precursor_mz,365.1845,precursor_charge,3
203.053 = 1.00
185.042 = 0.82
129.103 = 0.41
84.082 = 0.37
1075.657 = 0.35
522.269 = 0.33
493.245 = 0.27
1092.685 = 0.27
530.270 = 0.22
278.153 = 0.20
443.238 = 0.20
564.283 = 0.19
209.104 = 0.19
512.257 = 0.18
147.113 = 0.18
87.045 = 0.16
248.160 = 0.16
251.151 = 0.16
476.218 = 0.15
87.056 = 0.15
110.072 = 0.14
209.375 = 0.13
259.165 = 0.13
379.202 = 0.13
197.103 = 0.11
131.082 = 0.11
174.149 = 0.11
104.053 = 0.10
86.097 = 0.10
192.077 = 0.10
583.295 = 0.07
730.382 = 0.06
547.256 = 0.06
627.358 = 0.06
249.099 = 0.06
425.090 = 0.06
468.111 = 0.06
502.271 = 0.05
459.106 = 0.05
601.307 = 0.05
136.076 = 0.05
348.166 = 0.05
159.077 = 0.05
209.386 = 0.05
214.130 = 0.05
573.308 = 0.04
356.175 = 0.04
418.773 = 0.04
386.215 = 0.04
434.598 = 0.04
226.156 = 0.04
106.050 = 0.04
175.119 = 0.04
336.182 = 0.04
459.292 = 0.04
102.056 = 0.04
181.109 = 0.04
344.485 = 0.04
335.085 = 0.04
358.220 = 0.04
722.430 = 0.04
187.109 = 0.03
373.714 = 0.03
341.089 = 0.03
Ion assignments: 129.103 = y1-H2O, 84.082 = imm K-NH3, 493.245 = y4, 530.270 = b6, 443.238 = b5, 564.283 = y5, 512.257 = b6-H2O, 147.113 = y1, 248.160 = y2, 476.218 = y4-NH3, 87.056 = imm N, 379.202 = y3, 197.103 = b2-NH3, 104.053 = imm M, 583.295 = b7-H2O, 547.256 = y5-NH3, 502.271 = a6, 601.307 = b7, 214.130 = b2, 573.308 = a7, 386.215 = b4, 358.220 = a4
Top candidate: GRATGSANMTK, probability 99%
Modifications: none
Theoretical neutral mass: 1092.5346 Da
Precursor mass error: -2.7 ppm
Bond coverage: 8 of 10
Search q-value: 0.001
Observed mass: 1092.532 Da

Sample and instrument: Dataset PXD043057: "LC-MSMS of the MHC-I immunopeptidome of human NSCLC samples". Taxonomy: Homo sapiens. Experimental condition: material: lung tumor tissue; clinical group: non-small cell lung carcinoma; extract: MHC class I immunoprecipitation (W6/32), eluted peptides. Keep in mind that nobody digested this sample with a protease before measuring it. What were the spectra measured on? orbitrap.